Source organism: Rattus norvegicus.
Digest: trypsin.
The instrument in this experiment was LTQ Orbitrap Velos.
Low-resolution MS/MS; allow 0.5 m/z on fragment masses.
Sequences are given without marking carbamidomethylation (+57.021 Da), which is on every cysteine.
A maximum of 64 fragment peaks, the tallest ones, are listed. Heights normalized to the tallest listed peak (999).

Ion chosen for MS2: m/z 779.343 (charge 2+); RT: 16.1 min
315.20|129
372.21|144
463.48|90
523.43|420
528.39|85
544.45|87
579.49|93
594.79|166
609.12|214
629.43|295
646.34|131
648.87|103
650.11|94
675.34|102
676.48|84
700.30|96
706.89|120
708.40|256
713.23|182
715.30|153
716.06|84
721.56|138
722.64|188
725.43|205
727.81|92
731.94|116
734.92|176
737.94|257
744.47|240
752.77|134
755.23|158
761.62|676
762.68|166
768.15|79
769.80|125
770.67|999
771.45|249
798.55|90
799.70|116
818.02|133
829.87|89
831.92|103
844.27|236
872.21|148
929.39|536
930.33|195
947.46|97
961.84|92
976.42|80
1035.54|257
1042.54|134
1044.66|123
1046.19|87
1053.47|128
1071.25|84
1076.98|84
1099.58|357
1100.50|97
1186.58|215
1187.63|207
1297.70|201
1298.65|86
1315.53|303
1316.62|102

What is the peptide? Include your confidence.
NKESGICMDSGGFR
Confidence: very strong

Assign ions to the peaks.
523.43 y5; 929.39 y8; 1042.54 y9; 1099.58 y10; 1186.58 y11; 1315.53 y12; 722.64 y13²⁺; 372.21 b3; 629.43 b6; 1035.54 b9; 770.67 prec-H2O²⁺; 930.33 y8 isotope; 1100.50 y10 isotope; 1316.62 y12 isotope

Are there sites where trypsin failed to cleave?
1 skipped, after K2.

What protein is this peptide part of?
Secernin-2 (Scrn2, Q6AYR8), residues 271 to 284.

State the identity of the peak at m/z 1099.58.
Assignment for m/z 1099.58: y10, i.e. the last 10 residues (GICMDSGGFR), charge 1+.

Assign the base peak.
At m/z 770.67 the ion is prec-H2O²⁺, which denotes the whole peptide after loss of water.